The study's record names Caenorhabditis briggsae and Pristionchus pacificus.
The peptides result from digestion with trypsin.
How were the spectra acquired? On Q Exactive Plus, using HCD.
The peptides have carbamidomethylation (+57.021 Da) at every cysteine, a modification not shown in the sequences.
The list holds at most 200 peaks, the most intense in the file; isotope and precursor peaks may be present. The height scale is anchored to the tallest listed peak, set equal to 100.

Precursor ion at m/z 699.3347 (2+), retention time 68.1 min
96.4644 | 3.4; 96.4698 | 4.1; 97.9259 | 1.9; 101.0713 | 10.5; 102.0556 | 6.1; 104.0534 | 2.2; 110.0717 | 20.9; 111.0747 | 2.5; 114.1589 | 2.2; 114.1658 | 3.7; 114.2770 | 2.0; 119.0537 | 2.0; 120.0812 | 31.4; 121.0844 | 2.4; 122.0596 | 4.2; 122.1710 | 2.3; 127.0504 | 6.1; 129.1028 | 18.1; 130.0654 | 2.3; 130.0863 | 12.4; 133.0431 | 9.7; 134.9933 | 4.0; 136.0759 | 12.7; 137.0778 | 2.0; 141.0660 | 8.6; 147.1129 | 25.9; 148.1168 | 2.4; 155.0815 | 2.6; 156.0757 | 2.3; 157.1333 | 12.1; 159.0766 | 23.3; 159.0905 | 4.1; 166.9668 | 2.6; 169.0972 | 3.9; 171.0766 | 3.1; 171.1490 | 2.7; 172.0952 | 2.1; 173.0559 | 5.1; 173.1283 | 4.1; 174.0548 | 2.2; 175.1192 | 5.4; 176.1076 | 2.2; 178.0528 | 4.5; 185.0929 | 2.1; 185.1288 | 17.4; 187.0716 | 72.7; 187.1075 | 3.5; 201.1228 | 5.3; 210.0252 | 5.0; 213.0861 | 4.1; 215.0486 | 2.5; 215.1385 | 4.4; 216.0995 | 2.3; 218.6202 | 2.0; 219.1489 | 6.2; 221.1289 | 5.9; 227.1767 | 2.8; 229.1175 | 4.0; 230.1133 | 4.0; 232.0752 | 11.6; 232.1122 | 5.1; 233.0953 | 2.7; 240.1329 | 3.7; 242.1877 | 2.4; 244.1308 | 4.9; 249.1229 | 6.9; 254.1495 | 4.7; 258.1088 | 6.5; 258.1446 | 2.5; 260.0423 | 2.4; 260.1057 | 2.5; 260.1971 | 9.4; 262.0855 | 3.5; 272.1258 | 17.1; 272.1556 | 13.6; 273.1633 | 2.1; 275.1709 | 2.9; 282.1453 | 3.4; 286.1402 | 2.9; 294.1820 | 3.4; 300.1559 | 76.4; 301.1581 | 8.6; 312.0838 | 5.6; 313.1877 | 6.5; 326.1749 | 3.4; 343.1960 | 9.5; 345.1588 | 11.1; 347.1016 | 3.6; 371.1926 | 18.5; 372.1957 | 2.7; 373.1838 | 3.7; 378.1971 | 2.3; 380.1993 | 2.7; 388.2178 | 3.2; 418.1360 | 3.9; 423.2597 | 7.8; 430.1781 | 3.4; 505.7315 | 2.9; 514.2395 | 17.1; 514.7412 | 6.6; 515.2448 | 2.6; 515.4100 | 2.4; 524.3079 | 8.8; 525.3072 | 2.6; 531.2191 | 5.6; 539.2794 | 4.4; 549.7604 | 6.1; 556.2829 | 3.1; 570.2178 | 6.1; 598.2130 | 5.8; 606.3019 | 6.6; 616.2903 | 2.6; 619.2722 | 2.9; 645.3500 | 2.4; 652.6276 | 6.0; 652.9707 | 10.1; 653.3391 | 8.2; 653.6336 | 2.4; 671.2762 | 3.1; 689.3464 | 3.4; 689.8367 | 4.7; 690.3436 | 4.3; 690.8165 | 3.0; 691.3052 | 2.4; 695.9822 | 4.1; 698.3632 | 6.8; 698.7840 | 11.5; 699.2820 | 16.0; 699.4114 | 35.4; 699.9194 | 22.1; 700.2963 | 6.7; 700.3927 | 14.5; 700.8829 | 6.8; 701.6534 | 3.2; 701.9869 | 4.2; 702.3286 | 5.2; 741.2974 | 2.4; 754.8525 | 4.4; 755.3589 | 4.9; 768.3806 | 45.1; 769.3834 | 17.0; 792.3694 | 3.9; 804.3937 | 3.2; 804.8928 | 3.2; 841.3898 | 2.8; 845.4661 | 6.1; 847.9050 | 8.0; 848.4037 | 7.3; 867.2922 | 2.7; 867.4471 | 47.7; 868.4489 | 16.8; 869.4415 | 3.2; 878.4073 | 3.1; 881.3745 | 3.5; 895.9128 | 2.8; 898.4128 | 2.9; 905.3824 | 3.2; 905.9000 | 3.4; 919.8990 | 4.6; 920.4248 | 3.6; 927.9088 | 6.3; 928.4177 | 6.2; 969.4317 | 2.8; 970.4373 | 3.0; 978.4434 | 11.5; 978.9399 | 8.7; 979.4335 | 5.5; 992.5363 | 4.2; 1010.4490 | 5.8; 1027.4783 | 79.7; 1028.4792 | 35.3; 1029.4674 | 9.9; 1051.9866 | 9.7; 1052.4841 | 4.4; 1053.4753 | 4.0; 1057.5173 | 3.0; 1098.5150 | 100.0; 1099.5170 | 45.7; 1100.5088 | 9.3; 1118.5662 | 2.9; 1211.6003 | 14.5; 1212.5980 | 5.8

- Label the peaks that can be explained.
  imm E = 102.0556; y1-H2O+ = 129.1028; y1-NH3+ = 130.0863; imm C(cam) = 133.0431; imm Y = 136.0759; imm Y M+1 = 137.0778; y1+ = 147.1129; y1+ M+1 = 148.1168; int(IA-CO) = 157.1333; a2+ = 159.0766; int(IA) = 185.1288; b2+ = 187.0716; int(AC) = 232.0752; int(CV-CO) = 232.1122; y2-H2O+ = 242.1877; int(CV) = 260.1057; y2+ = 260.1971; b3-H2O+ = 282.1453; b3+ = 300.1559; b3+ M+1 = 301.1581; a4+ = 343.1960; int(IAC) = 345.1588; b4+ = 371.1926; b4+ M+1 = 372.1957; y3+ = 423.2597; y8-NH3++ = 505.7315; y8++ = 514.2395; y8++ M+1 = 514.7412; y8++ M+2 = 515.2448; y4+ = 524.3079; y4+ M+1 = 525.3072; b5+ = 531.2191; y9++ = 549.7604; y10++ = 606.3019; precursor-NH3++ = 690.8165; y6+ = 768.3806; y6+ M+1 = 769.3834; y7+ = 867.4471; y7+ M+1 = 868.4489; y8-NH3+ = 1010.4490; y8+ = 1027.4783; y8+ M+1 = 1028.4792; y9+ = 1098.5150; y9+ M+1 = 1099.5170; y10+ = 1211.6003; y10+ M+1 = 1212.5980

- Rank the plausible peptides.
    GEIACVDETYLK (very strong, 99%)

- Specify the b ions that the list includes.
  b2, b3, b4 and b5.

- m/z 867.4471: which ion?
  Ion y7+ is the peak at m/z 867.4471: the last 7 residues (VDETYLK), charge 1+.

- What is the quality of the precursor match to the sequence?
  Theory gives m/z 699.3345; the error is then +0.3 ppm.